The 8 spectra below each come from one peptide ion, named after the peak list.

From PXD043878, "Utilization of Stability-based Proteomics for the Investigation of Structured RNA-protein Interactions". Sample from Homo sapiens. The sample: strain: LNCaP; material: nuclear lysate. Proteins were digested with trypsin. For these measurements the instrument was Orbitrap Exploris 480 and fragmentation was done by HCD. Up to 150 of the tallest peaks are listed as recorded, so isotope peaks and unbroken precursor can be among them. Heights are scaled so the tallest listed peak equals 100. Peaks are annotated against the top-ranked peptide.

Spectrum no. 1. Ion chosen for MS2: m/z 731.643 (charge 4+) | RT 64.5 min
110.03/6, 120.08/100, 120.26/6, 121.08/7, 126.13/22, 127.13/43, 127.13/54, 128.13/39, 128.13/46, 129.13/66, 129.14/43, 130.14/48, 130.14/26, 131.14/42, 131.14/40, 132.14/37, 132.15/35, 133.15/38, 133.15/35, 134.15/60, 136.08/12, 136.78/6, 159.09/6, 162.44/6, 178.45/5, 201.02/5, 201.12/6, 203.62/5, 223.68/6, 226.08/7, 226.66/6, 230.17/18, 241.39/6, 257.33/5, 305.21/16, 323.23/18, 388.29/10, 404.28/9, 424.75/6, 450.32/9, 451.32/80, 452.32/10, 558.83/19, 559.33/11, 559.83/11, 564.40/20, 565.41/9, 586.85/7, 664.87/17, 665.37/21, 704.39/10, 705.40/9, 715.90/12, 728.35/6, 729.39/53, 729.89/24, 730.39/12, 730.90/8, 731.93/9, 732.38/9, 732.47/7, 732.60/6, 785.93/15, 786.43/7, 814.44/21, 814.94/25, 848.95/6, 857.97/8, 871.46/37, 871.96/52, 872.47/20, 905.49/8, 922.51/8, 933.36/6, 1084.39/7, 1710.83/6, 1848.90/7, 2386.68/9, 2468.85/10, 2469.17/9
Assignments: 120.08 -> imm F, 451.32 -> y1, 129.13 -> reporter ion, 134.15 -> reporter ion, 127.13 -> reporter ion, 729.39 -> b10++, 871.96 -> b13++ 13C, 130.14 -> reporter ion, 128.13 -> reporter ion, 129.14 -> reporter ion, 127.13 -> reporter ion, 131.14 -> reporter ion, 131.14 -> reporter ion, 128.13 -> reporter ion, 133.15 -> reporter ion, 132.14 -> reporter ion, 871.46 -> b13++, 133.15 -> reporter ion, 132.15 -> reporter ion, 130.14 -> reporter ion, 814.94 -> b12++ 13C, 729.89 -> b10++ 13C, 126.13 -> reporter ion, 665.37 -> b9++ 13C, 814.44 -> b12++, 564.40 -> y2, 872.47 -> b13++ 13C2, 558.83 -> b7++, 664.87 -> b9++, 305.21 -> cleaved tag, 785.93 -> b11++, 730.39 -> b10++ 13C2, 136.08 -> imm Y, 559.33 -> b7++ 13C, 559.83 -> b7++ 13C2, 452.32 -> y1 13C, 565.41 -> y2 13C, 730.90 -> b10++ 13C3, 922.51 -> y5, 905.49 -> y5-NH3, 121.08 -> imm F 13C, 786.43 -> b11++ 13C
First choice: (+304.21)-YLPRPANPDEIGNFIDENLK(+304.21)
Match confidence: highly likely, 90%
Elemental formula: C120[13C]14H209N29[15N]4O39

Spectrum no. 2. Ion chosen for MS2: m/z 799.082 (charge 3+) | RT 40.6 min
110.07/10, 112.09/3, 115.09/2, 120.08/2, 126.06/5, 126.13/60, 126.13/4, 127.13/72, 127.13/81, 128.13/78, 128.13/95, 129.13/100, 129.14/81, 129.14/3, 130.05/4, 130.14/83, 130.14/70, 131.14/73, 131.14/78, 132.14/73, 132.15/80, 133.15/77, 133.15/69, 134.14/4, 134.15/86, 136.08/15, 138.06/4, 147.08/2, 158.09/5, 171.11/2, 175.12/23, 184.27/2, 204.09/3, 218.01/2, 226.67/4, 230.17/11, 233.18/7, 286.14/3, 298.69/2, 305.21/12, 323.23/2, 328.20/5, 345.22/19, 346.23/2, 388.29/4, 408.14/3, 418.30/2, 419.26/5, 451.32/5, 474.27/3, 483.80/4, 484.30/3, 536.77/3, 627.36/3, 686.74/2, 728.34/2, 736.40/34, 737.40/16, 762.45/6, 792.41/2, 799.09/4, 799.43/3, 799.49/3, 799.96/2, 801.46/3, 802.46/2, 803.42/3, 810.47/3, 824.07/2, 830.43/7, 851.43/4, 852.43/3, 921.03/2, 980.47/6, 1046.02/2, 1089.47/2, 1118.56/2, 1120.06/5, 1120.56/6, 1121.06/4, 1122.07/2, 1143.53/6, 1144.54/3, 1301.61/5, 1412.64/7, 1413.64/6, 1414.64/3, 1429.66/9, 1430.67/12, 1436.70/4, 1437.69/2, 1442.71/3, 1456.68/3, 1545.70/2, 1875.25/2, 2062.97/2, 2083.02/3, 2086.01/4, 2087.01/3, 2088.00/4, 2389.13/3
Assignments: 129.13 -> reporter ion, 128.13 -> reporter ion, 134.15 -> reporter ion, 130.14 -> reporter ion, 129.14 -> reporter ion, 127.13 -> reporter ion, 132.15 -> reporter ion, 128.13 -> reporter ion, 131.14 -> reporter ion, 133.15 -> reporter ion, 132.14 -> reporter ion, 131.14 -> reporter ion, 127.13 -> reporter ion, 130.14 -> reporter ion, 133.15 -> reporter ion, 126.13 -> reporter ion, 736.40 -> y6, 175.12 -> y1, 345.22 -> y3, 737.40 -> y6 13C, 136.08 -> imm Y, 1430.67 -> y12 13C, 305.21 -> cleaved tag, 1429.66 -> y12, 1412.64 -> y12-NH3, 830.43 -> b9++, 1143.53 -> y9, 980.47 -> y8, 1413.64 -> y12-NH3 13C, 1301.61 -> y11, 158.09 -> y1-NH3, 419.26 -> b1, 328.20 -> y3-NH3, 134.14 -> reporter ion, 799.09 -> p+++, 483.80 -> b3++, 126.13 -> reporter ion, 851.43 -> y7, 129.14 -> reporter ion, 474.27 -> y4, 408.14 -> internal YED, 484.30 -> b3++ 13C, 1414.64 -> y12-NH3 13C2, 799.43 -> p+++ 13C, 112.09 -> imm R-NH3, 1144.54 -> y9 13C, 286.14 -> internal VEG, 852.43 -> y7 13C, 1046.02 -> b13-NH3++, 346.23 -> y3 13C, 171.11 -> internal GL
First choice: (+304.21)-NK(+304.21)DQGTYEDYVEGLR
Match confidence: almost certain, 99%
Elemental formula: C92[13C]14H165N23[15N]4O35

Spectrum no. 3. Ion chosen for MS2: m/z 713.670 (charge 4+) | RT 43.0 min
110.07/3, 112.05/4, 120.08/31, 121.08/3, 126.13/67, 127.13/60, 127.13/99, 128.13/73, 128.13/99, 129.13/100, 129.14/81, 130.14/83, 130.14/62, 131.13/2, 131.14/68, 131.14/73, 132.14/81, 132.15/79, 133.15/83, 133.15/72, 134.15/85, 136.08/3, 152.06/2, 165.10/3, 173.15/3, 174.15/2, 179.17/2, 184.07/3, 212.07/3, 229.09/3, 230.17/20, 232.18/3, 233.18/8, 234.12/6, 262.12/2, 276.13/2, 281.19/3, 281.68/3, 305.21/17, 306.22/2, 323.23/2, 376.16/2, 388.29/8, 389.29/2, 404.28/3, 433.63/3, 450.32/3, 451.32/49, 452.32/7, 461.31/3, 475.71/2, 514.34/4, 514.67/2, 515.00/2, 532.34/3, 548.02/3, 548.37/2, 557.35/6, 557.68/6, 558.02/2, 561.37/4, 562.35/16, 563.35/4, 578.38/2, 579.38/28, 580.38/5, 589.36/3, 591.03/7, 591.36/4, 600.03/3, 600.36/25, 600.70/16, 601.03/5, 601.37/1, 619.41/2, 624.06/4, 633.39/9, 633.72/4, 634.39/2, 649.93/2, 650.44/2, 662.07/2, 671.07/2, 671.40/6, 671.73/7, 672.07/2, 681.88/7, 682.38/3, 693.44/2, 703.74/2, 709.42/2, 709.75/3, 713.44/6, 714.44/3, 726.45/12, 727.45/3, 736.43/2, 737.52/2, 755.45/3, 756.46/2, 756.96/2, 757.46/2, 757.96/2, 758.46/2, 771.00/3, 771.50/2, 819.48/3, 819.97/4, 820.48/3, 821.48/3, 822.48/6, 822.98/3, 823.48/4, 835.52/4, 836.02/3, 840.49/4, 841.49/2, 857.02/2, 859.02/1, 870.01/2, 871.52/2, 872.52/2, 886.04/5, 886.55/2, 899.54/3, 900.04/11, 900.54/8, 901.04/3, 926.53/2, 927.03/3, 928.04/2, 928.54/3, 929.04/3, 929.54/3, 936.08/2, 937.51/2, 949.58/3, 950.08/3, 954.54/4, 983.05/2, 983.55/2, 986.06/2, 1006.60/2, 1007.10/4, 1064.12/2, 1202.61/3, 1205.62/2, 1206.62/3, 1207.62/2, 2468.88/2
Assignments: 129.13 -> reporter ion, 128.13 -> reporter ion, 127.13 -> reporter ion, 134.15 -> reporter ion, 130.14 -> reporter ion, 133.15 -> reporter ion, 132.14 -> reporter ion, 129.14 -> reporter ion, 132.15 -> reporter ion, 131.14 -> reporter ion, 128.13 -> reporter ion, 133.15 -> reporter ion, 131.14 -> reporter ion, 126.13 -> reporter ion, 130.14 -> reporter ion, 127.13 -> reporter ion, 451.32 -> y1, 120.08 -> imm F, 579.38 -> y2, 600.36 -> b7+++, 305.21 -> cleaved tag, 562.35 -> y2-NH3, 600.70 -> b7+++ 13C, 726.45 -> y3, 900.04 -> b7++, 633.39 -> b8+++, 900.54 -> b7++ 13C, 452.32 -> y1 13C, 671.73 -> b9+++ 13C, 557.68 -> b6+++ 13C, 822.48 -> y4-H2O, 557.35 -> b6+++, 671.40 -> b9+++, 234.12 -> internal NF-CO, 601.03 -> b7+++ 13C2, 580.38 -> y2 13C, 840.49 -> y4, 561.37 -> y2-H2O, 514.34 -> b5+++, 954.54 -> y5, 835.52 -> b6++, 633.72 -> b8+++ 13C, 563.35 -> y2-NH3 13C, 281.68 -> y2-NH3++, 229.09 -> internal NN, 709.75 -> b10+++ 13C, 836.02 -> b6++ 13C, 901.04 -> b7++ 13C2, 727.45 -> y3 13C, 949.58 -> b8++, 771.00 -> b5++, 950.08 -> b8++ 13C, 433.63 -> b3+++, 121.08 -> imm F 13C, 709.42 -> b10+++, 515.00 -> b5+++ 13C2, 558.02 -> b6+++ 13C2, 514.67 -> b5+++ 13C, 672.07 -> b9+++ 13C2, 131.13 -> reporter ion, 649.93 -> b3++, 841.49 -> y4 13C, 276.13 -> internal FQ, 306.22 -> cleaved tag 13C, 937.51 -> y5-NH3, 650.44 -> b3++ 13C, 771.50 -> b5++ 13C, 376.16 -> internal NNF, 1006.60 -> b9++, 737.52 -> b1, 262.12 -> internal NF, 601.37 -> b7+++ 13C3
First choice: (+304.21)-K(+304.21)K(+304.21)ELEEEVNNFQK(+304.21)
Match confidence: almost certain, 99%
Elemental formula: C103[13C]28H215N23[15N]8O37

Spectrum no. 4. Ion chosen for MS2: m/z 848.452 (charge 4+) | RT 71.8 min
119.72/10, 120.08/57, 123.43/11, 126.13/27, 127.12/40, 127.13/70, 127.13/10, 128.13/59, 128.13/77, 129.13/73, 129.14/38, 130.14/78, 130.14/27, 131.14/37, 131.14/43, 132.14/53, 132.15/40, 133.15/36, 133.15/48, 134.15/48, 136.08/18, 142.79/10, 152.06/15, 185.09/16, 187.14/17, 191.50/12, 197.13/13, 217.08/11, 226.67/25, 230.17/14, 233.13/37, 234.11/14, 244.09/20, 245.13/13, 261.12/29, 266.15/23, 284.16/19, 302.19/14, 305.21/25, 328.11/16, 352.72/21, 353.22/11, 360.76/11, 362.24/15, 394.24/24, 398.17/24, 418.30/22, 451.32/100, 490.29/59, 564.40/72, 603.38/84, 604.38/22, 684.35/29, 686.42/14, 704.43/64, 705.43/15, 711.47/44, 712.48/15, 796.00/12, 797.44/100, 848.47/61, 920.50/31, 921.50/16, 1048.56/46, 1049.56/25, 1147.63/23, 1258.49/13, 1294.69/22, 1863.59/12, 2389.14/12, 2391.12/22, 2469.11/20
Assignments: 451.32 -> y1, 603.38 -> b3, 130.14 -> reporter ion, 128.13 -> reporter ion, 129.13 -> reporter ion, 564.40 -> y2, 127.13 -> reporter ion, 704.43 -> b4, 490.29 -> b2, 128.13 -> reporter ion, 120.08 -> imm F, 132.14 -> reporter ion, 133.15 -> reporter ion, 134.15 -> reporter ion, 1048.56 -> b7, 711.47 -> y3, 131.14 -> reporter ion, 127.12 -> reporter ion, 132.15 -> reporter ion, 129.14 -> reporter ion, 131.14 -> reporter ion, 233.13 -> internal PY-CO, 133.15 -> reporter ion, 920.50 -> b6, 261.12 -> internal PY, 130.14 -> reporter ion, 126.13 -> reporter ion, 305.21 -> cleaved tag, 1049.56 -> b7 13C, 1147.63 -> b8, 266.15 -> internal PSV-H2O, 604.38 -> b3 13C, 1294.69 -> b9, 244.09 -> internal DQ, 284.16 -> internal PSV, 136.08 -> imm Y, 185.09 -> internal PS, 921.50 -> b6 13C, 362.24 -> b1, 712.48 -> y3 13C, 705.43 -> b4 13C, 686.42 -> b4-H2O, 245.13 -> internal FP, 217.08 -> internal TD, 127.13 -> reporter ion
First choice: (+304.21)-GQLTTDQVFPYPSVLNEEQTQFLK(+304.21)
Match confidence: highly likely, 90%
Elemental formula: C142[13C]14H242N32[15N]4O47

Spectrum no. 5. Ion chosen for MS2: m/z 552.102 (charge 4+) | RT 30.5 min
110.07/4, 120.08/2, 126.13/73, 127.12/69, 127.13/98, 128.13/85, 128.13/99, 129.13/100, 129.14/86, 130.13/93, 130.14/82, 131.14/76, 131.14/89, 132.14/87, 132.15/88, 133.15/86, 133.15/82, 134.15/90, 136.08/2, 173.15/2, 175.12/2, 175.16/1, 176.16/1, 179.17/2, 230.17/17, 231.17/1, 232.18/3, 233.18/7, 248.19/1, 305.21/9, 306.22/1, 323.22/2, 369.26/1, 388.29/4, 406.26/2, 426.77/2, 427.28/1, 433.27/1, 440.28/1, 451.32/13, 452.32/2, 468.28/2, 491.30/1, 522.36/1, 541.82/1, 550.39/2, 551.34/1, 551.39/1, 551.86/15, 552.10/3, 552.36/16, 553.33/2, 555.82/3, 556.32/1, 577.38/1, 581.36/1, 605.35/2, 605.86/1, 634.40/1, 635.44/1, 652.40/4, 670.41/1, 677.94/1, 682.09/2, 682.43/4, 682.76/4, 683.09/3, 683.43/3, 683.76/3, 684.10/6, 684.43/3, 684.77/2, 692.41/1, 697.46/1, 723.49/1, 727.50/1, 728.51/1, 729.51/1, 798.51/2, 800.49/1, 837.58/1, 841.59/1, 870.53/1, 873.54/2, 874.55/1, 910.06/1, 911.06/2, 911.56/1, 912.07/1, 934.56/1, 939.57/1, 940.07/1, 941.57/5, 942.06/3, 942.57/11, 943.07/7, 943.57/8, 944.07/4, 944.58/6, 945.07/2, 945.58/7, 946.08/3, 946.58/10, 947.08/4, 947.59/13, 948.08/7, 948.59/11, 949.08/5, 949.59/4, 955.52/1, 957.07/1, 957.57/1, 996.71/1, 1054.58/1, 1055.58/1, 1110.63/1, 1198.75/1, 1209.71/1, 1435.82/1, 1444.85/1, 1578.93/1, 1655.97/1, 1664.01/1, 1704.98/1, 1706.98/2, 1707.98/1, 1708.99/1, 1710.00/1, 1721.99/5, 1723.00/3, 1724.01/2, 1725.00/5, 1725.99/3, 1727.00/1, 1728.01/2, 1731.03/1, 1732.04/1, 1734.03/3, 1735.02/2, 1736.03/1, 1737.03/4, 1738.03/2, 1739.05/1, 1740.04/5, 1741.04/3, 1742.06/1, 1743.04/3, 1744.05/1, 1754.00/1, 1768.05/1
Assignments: 129.13 -> reporter ion, 128.13 -> reporter ion, 127.13 -> reporter ion, 130.13 -> reporter ion, 134.15 -> reporter ion, 131.14 -> reporter ion, 132.15 -> reporter ion, 132.14 -> reporter ion, 129.14 -> reporter ion, 133.15 -> reporter ion, 128.13 -> reporter ion, 130.14 -> reporter ion, 133.15 -> reporter ion, 131.14 -> reporter ion, 126.13 -> reporter ion, 127.12 -> reporter ion, 451.32 -> y1, 305.21 -> cleaved tag, 555.82 -> b4++, 552.10 -> p++++, 605.35 -> b5++, 426.77 -> b2++, 452.32 -> y1 13C, 1110.63 -> b4, 1209.71 -> b5, 605.86 -> b5++ 13C, 491.30 -> b3++, 369.26 -> b1++, 556.32 -> b4++ 13C, 306.22 -> cleaved tag 13C, 996.71 -> y3, 427.28 -> b2++ 13C
First choice: (+304.21)-K(+304.21)DEEVLK(+304.21)K(+304.21)
Match confidence: highly likely, 90%
Elemental formula: C75[13C]28H177N15[15N]8O27

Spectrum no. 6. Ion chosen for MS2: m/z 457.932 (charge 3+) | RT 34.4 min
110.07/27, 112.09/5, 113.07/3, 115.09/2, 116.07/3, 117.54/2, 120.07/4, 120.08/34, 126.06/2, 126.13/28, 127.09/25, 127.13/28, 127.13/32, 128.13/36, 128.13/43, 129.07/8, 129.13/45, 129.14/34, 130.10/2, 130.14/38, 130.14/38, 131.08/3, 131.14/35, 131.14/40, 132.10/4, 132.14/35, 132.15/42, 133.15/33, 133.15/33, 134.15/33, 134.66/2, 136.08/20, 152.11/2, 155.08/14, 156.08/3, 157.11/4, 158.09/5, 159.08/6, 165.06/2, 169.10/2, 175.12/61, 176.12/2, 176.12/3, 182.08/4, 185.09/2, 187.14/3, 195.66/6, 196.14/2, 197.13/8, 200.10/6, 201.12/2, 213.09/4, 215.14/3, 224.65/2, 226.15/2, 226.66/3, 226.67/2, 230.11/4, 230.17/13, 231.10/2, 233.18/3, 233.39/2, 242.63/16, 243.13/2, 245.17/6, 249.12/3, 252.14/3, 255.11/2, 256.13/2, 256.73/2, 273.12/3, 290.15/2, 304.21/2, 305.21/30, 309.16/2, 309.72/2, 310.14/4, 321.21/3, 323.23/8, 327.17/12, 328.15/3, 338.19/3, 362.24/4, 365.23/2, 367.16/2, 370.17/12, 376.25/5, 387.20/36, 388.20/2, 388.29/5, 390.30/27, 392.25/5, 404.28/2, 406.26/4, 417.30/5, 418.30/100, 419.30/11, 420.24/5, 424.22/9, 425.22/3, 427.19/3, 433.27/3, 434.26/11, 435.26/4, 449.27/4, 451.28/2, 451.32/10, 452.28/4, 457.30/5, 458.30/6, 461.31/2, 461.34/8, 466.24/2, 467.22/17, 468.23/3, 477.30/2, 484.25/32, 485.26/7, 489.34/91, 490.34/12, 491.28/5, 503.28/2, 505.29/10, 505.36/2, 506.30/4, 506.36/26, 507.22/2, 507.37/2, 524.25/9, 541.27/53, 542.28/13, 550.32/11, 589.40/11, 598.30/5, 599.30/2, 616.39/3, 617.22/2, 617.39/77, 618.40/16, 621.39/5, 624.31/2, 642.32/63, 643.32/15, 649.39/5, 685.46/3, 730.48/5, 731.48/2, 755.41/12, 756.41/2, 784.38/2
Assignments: 418.30 -> b1, 489.34 -> b2, 617.39 -> b3, 642.32 -> y6, 175.12 -> y1, 541.27 -> y5, 129.13 -> reporter ion, 128.13 -> reporter ion, 132.15 -> reporter ion, 131.14 -> reporter ion, 130.14 -> reporter ion, 130.14 -> reporter ion, 387.20 -> y3, 128.13 -> reporter ion, 131.14 -> reporter ion, 132.14 -> reporter ion, 129.14 -> reporter ion, 134.15 -> reporter ion, 133.15 -> reporter ion, 133.15 -> reporter ion, 127.13 -> reporter ion, 484.25 -> y4, 305.21 -> cleaved tag, 126.13 -> reporter ion, 127.13 -> reporter ion, 390.30 -> a1, 127.09 -> internal GP-CO, 467.22 -> y4-NH3, 618.40 -> b3 13C, 242.63 -> y4++, 643.32 -> y6 13C, 155.08 -> internal GP, 542.28 -> y5 13C, 755.41 -> y7, 370.17 -> y3-NH3, 490.34 -> b2 13C, 419.30 -> b1 13C, 589.40 -> a3, 524.25 -> y5-NH3, 197.13 -> internal IT-H2O, 461.34 -> a2, 485.26 -> y4 13C, 159.08 -> internal TG, 200.10 -> internal AQ, 112.09 -> imm R-NH3, 158.09 -> y1-NH3, 730.48 -> b4, 213.09 -> internal PD, 310.14 -> internal PPD, 157.11 -> y1-H2O, 215.14 -> internal IT, 176.12 -> y1 13C, 468.23 -> y4-NH3 13C, 273.12 -> y2-NH3, 187.14 -> internal IT-CO, 252.14 -> internal GPP, 131.08 -> internal TG-CO, 466.24 -> y4-H2O, 367.16 -> internal GPPD, 756.41 -> y7 13C, 256.13 -> internal TGP, 388.20 -> y3 13C, 290.15 -> y2, 731.48 -> b4 13C, 185.09 -> internal PD-CO, 243.13 -> y4++ 13C, 624.31 -> y6-H2O
First choice: (+304.21)-IAQITGPPDR
Match confidence: almost certain, 99%
Elemental formula: C54[13C]7H103N15[15N]2O18

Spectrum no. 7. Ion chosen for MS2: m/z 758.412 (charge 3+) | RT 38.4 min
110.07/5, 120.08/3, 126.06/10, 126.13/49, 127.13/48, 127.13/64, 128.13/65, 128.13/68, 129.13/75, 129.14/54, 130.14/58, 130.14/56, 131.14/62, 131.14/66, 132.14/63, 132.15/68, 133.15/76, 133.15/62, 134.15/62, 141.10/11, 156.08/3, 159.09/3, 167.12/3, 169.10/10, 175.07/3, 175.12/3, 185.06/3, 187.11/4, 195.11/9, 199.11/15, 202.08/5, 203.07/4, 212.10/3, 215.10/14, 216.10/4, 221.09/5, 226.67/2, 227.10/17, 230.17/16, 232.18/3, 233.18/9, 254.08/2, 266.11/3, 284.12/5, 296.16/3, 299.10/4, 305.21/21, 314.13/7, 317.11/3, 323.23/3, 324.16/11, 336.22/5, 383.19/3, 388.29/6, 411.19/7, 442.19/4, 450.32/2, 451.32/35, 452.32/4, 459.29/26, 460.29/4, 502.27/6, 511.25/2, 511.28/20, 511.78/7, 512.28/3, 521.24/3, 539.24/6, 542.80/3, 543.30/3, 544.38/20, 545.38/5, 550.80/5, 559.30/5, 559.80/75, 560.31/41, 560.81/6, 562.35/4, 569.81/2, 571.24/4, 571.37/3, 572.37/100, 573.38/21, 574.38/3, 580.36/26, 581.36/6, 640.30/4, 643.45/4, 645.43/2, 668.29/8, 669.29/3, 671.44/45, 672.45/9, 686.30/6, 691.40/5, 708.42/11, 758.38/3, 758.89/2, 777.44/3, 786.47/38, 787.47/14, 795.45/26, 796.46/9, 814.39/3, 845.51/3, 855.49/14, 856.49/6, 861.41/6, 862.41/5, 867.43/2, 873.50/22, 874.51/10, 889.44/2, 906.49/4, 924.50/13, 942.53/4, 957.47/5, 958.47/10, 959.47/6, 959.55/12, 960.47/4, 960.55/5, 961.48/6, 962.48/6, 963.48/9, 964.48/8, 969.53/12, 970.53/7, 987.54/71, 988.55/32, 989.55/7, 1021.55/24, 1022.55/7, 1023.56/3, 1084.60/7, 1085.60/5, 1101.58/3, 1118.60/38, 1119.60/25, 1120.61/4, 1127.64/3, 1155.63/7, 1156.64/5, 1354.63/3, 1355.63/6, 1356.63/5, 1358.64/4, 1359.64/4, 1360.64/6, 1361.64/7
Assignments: 572.37 -> b3, 133.15 -> reporter ion, 559.80 -> y7++, 129.13 -> reporter ion, 987.54 -> b7, 128.13 -> reporter ion, 132.15 -> reporter ion, 131.14 -> reporter ion, 128.13 -> reporter ion, 127.13 -> reporter ion, 132.14 -> reporter ion, 131.14 -> reporter ion, 134.15 -> reporter ion, 133.15 -> reporter ion, 130.14 -> reporter ion, 130.14 -> reporter ion, 129.14 -> reporter ion, 126.13 -> reporter ion, 127.13 -> reporter ion, 671.44 -> b4, 560.31 -> y7++ 13C, 786.47 -> b5, 1118.60 -> y7, 451.32 -> y1, 988.55 -> b7 13C, 795.45 -> y4, 459.29 -> b2, 580.36 -> y2, 1119.60 -> y7 13C, 1021.55 -> y6, 873.50 -> b6, 573.38 -> b3 13C, 305.21 -> cleaved tag, 511.28 -> y6++, 544.38 -> a3, 227.10 -> internal PE, 199.11 -> internal PE-CO, 787.47 -> b5 13C, 215.10 -> internal VD, 855.49 -> b6-H2O, 924.50 -> y5, 969.53 -> b7-H2O, 959.55 -> a7, 324.16 -> internal PPE, 141.10 -> internal PA-CO, 708.42 -> y3, 874.51 -> b6 13C, 169.10 -> internal PA, 672.45 -> b4 13C, 195.11 -> internal PP, 796.46 -> y4 13C, 668.29 -> internal PPESQE, 989.55 -> b7 13C2, 1155.63 -> b9, 1084.60 -> b8, 1022.55 -> y6 13C, 314.13 -> internal PES, 970.53 -> b7-H2O 13C, 411.19 -> internal PPES, 511.78 -> y6++ 13C, 856.49 -> b6-H2O 13C, 502.27 -> y6-H2O++, 581.36 -> y2 13C, 539.24 -> internal PPESQ, 560.81 -> y7++ 13C2, 202.08 -> internal SN, 691.40 -> y3-NH3, 545.38 -> a3 13C, 1085.60 -> b8 13C, 1156.64 -> b9 13C, 960.55 -> a7 13C, 550.80 -> y7-H2O++, 452.32 -> y1 13C, 643.45 -> a4, 299.10 -> internal DSN-H2O, 203.07 -> internal DS, 442.19 -> internal PESQ, 1120.61 -> y7 13C2, 906.49 -> y5-H2O, 562.35 -> y2-H2O, 460.29 -> b2 13C, 216.10 -> internal SQ, 571.24 -> internal PESQE, 187.11 -> internal VD-CO, 845.51 -> a6, 185.06 -> internal DS-H2O, 777.44 -> y4-H2O, 1023.56 -> y6 13C2, 317.11 -> internal DSN, 574.38 -> b3 13C2, 167.12 -> internal PP-CO, 1127.64 -> a9, 212.10 -> internal NP, 512.28 -> y6++ 13C2, 669.29 -> internal PPESQE 13C, 175.07 -> internal DS-CO, 1101.58 -> y7-NH3
First choice: (+304.21)-PGLVDSNPAPPESQEK(+304.21)
Match confidence: almost certain, 99%
Elemental formula: C87[13C]14H163N21[15N]4O33

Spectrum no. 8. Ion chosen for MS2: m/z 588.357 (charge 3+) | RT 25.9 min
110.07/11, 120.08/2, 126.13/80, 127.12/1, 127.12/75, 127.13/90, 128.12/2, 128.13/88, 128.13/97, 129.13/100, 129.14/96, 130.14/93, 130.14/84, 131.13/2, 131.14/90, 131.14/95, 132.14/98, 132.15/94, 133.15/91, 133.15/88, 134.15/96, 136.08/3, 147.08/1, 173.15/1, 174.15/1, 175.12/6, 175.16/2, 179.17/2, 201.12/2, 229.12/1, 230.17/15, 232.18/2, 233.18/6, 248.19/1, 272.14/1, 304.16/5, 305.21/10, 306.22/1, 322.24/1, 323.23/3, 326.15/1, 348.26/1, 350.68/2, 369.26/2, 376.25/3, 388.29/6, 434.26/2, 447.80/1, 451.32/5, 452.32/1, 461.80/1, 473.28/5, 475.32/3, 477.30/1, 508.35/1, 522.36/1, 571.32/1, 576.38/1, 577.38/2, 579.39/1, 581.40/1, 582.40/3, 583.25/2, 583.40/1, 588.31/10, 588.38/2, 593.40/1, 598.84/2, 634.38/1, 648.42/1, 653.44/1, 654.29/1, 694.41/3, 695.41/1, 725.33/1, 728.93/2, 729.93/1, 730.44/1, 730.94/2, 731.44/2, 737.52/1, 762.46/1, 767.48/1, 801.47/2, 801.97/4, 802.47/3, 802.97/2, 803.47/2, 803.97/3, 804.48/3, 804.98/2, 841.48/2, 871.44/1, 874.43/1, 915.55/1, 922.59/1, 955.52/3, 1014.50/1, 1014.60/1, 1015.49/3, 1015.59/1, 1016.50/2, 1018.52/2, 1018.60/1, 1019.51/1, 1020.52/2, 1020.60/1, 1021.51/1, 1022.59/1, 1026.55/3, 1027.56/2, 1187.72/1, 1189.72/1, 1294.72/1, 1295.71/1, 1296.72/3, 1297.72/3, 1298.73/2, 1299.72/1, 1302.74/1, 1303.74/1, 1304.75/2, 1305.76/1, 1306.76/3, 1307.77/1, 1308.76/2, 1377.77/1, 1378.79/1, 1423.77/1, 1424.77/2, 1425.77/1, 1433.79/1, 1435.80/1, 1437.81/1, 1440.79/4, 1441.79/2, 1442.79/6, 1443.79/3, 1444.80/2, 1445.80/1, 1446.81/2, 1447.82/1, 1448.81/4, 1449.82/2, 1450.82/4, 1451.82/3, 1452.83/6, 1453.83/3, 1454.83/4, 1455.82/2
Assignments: 129.13 -> reporter ion, 132.14 -> reporter ion, 128.13 -> reporter ion, 129.14 -> reporter ion, 134.15 -> reporter ion, 131.14 -> reporter ion, 132.15 -> reporter ion, 130.14 -> reporter ion, 133.15 -> reporter ion, 131.14 -> reporter ion, 127.13 -> reporter ion, 128.13 -> reporter ion, 133.15 -> reporter ion, 130.14 -> reporter ion, 126.13 -> reporter ion, 127.12 -> reporter ion, 305.21 -> cleaved tag, 955.52 -> y5, 694.41 -> y3, 1026.55 -> y6, 131.13 -> reporter ion, 369.26 -> b1++, 841.48 -> y4, 120.08 -> imm F, 128.12 -> reporter ion, 1027.56 -> y6 13C, 127.12 -> reporter ion, 147.08 -> y1, 737.52 -> b1, 695.41 -> y3 13C, 922.59 -> b3, 306.22 -> cleaved tag 13C, 461.80 -> b3++
First choice: (+304.21)-K(+304.21)ANFK(+304.21)DQ
Match confidence: highly likely, 90%
Elemental formula: C61[13C]21H134N14[15N]6O21